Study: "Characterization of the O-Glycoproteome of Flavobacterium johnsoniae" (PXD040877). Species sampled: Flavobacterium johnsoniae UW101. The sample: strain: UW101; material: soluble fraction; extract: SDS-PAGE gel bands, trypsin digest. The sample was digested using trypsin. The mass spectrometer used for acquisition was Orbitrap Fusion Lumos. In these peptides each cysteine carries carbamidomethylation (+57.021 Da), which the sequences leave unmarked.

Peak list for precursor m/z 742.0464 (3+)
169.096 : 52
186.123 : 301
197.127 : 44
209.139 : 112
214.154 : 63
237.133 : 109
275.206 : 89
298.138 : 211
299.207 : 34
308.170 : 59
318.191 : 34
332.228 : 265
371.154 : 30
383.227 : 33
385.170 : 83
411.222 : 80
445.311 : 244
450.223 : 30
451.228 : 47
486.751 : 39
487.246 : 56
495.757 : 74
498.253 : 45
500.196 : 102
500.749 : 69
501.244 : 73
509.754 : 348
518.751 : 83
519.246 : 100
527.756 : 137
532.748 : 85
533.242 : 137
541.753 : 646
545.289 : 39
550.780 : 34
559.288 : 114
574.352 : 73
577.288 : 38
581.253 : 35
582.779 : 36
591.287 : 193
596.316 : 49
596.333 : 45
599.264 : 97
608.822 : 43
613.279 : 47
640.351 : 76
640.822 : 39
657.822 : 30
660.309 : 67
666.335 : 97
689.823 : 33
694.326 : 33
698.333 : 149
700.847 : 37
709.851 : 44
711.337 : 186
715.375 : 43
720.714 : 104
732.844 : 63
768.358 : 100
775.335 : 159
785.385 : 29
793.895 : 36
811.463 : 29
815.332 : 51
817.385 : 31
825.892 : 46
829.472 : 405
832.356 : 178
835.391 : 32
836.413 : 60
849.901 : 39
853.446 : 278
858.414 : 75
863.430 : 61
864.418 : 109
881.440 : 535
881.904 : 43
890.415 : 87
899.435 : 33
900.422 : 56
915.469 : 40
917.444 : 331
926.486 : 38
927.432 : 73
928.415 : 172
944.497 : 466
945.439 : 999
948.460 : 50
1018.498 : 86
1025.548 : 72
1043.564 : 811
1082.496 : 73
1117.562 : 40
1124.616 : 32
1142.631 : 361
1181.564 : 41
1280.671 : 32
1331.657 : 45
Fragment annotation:
169.096	internal PA
186.123	internal GK
209.139	internal HV-CO
214.154	a2
237.133	internal HV
275.206	y2
298.138	internal PAE
299.207	internal IGK
308.170	internal GIH
332.228	y3
371.154	internal DSPA
385.170	internal SPAE
411.222	internal PAEI
445.311	y4
451.228	internal HVVD
532.748	b9-H2O(2+)
533.242	b9-NH3(2+)
541.753	b9(2+)
574.352	y5
582.779	b10-NH3(2+)
591.287	b10(2+)
596.333	internal PAEIGK
640.351	y12(2+)
640.822	b11(2+)
660.309	b5
689.823	b12-NH3(2+)
698.333	b12(2+)
711.337	b6-CH4SO
720.714	p-CH4SO(3+)
732.844	b13-H2O(2+)
768.358	b7-CH4SO
775.335	b6
811.463	y8-H2O
815.332	b7-NH3
817.385	b15-NH3(2+)
825.892	b15(2+)
829.472	y8
832.356	b7
881.440	b8-CH4SO
881.904	b16-NH3(2+)
890.415	b16(2+)
917.444	a8
926.486	y9-H2O
927.432	b8-H2O
928.415	b8-NH3
944.497	y9
945.439	b8
1018.498	b9-CH4SO
1025.548	y10-H2O
1043.564	y10
1082.496	b9
1117.562	b10-CH4SO
1124.616	y11-H2O
1142.631	y11
1181.564	b10
1331.657	b12-CH4SO
Call: QIM(+15.99)RDN(+0.98)GIHVVDSPAEIGKK
How sure: 98%
Formula: C94H158N28O32S; Calculated monoisotopic mass: 2223.1318 Da; Cleavages seen: 12 of 19; Organism: Flavobacterium johnsoniae; Observed mass: 2223.117 Da; Order taken from the database: Q1-D5, S13-A15